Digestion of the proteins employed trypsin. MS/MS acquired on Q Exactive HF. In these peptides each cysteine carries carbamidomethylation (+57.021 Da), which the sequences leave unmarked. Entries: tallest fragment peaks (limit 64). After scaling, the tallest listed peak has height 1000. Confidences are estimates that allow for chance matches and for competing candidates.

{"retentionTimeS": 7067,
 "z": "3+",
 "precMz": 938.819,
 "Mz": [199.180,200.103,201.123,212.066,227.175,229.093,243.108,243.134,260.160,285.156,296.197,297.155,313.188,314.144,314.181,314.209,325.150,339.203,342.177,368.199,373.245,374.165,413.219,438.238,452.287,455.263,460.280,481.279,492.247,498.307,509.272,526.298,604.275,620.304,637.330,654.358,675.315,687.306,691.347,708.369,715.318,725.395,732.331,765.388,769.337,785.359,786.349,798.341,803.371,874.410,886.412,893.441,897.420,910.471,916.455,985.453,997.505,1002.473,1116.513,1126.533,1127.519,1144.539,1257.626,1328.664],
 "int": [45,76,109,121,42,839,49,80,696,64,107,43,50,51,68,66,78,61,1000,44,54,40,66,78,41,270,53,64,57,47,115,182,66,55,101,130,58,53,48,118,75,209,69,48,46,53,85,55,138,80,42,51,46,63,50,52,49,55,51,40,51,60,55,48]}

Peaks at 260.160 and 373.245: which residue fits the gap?
A residue mass of 113.084, that of leucine or isoleucine (L/I), matches the observed gap of 113.085.

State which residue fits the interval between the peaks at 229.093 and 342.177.
The residue mass of leucine or isoleucine (L/I) is 113.084, which matches the gap of 113.084.

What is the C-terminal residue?
Glutamine, i.e. Q.

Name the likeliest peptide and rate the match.
NNILAQAGQSM[Oxidation]LAQANQSTQGVLSLLQ
Estimated confidence: almost certain, 99%

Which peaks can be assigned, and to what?
internal-IL-28 at 199.180; internal-AQ at 200.103; internal-LS at 201.123; b2-17 at 212.066; internal-IL at 227.175; b2 at 229.093; internal-NQ at 243.108; y2-17 at 243.134; y2 at 260.160; internal-QGV at 285.156; internal-LSL-18 at 296.197; internal-LAQ at 313.188; internal-QAN at 314.144; a3 at 314.181; internal-LSL at 314.209; b3-17 at 325.150; b3 at 342.177; y3 at 373.245; internal-STQG at 374.165; b4-17 at 438.238; b4 at 455.263; y4 at 460.280; a5 at 498.307; b5-17 at 509.272; b5 at 526.298; b6-17 at 637.330; b6 at 654.358; b7-17 at 708.369; b7 at 725.395; b8-17 at 765.388; b9-17 at 893.441; b9 at 910.471; b10 at 997.505; b11-18 at 1126.533; b11-17 at 1127.519; b11 at 1144.539; b12 at 1257.626; b13 at 1328.664

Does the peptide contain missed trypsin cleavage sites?
Zero.